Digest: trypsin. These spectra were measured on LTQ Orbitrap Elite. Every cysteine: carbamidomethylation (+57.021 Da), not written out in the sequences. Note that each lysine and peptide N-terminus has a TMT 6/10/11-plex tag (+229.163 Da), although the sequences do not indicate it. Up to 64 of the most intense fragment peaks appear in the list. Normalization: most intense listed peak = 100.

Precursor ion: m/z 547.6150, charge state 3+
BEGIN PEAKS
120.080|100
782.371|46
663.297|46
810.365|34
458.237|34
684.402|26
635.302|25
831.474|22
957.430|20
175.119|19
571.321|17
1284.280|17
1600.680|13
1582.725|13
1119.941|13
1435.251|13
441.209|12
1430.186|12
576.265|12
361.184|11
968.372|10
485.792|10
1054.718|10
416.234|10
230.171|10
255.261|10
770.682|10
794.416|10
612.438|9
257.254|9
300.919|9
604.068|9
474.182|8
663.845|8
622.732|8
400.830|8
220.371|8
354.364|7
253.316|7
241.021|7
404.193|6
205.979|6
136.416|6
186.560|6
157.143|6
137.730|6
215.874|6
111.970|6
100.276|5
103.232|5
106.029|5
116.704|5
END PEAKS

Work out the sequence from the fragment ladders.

The precursor ion (m/z 547.6150, charge 3+) has a neutral mass of 1639.823 Da.

From the C-terminus, the y series, with water plus one proton (19.018) as its origin:
y1 175.119: +156.101 = R
y ion 361.184: +186.065 = a gap that could be W, or A + D, or E + G
y ion 458.237: +97.053 = P
y ion 571.321: +113.084 = L/I
y ion 684.402: +113.081 = L/I
y ion 831.474: +147.072 = F
Gap from the last y ion to MH+: 809.36 = an unresolved gap

Beginning at a proton (1.007), read the b ions from the N-terminus:
b ion 416.234: +415.227 = a gap that could be W, or A + D, or E + G, after taking off the terminal +229.16
b ion 576.265: +160.031 = C(+57.02)
b ion 663.297: +87.032 = S
b ion 810.365: +147.068 = F
b ion 957.430: +147.065 = F

Putting the steps together: (415.227 Da)CSFFLLP(186.065 Da)R. This is not a full sequence. Mass does not tell L from I, so L stands for either.

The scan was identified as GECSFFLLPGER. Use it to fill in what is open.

The gap of 415.227 is [TMT6plex]-GE, calculated 415.227.
The gap of 186.065 is GE, calculated 186.064.
Peptide mass: 1639.823 Da (calculated).

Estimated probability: 99%
Peak annotations: 175.119 -> y1; 361.184 -> y3; 458.237 -> y4; 571.321 -> y5; 684.402 -> y6; 831.474 -> y7; 416.234 -> b2; 576.265 -> b3; 663.297 -> b4; 810.365 -> b5; 957.430 -> b6; 441.209 -> y4-NH3; 635.302 -> a4; 782.371 -> a5; 120.080 -> Imm-F; 230.171 -> tag ion